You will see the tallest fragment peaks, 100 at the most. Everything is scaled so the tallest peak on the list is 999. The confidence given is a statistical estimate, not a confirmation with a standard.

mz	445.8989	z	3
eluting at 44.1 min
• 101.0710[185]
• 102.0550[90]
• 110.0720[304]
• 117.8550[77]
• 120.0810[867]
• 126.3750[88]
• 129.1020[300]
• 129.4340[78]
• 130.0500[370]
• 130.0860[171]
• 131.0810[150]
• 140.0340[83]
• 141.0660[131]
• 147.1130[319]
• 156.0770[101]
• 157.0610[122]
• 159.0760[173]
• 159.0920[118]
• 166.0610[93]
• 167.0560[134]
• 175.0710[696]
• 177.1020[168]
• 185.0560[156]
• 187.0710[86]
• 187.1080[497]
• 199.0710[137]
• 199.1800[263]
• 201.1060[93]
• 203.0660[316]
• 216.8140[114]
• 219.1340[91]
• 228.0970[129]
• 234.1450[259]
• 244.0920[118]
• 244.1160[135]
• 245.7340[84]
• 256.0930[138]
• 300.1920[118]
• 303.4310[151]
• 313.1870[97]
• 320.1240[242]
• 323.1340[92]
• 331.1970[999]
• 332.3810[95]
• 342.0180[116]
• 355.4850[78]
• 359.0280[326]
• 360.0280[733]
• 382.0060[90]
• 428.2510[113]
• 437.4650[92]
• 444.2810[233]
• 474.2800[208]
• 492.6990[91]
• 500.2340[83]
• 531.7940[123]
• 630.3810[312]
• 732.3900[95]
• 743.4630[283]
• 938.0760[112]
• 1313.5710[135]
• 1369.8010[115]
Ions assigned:
147.1130 → y1 +K
234.1450 → y2 +S
331.1970 → y3 +P
444.2810 → y4 +I
630.3810 → y5 +K(cm)
743.4630 → y6 +L
474.2800 → y8++ +GF
531.7940 → y9++ +D
203.0660 → b2 +DS
129.1020 → y1-H2O
130.0860 → y1-NH3
313.1870 → y3-H2O
185.0560 → b2-H2O
256.0930 → b3-H2O
175.0710 → a2
131.0810 → internal SA-CO
141.0660 → internal SA-H2O
159.0760 → internal SA
187.0710 → internal AD
244.0920 → internal ADG
300.1920 → internal LK(cm)
320.1240 → internal DGF
120.0810 → imm(F)
Proposed peptide: DSADGFLK(cm)IPSK (more likely than not)
Neutral mass: 1334.675 Da

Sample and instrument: Species listed for the study: Homo sapiens and Mycobacterium tuberculosis H37Rv. Sample conditions: material: exhaled breath condensate; extract: total protein, trypsin digest. Protease used: trypsin. The data come from Q Exactive HF-X.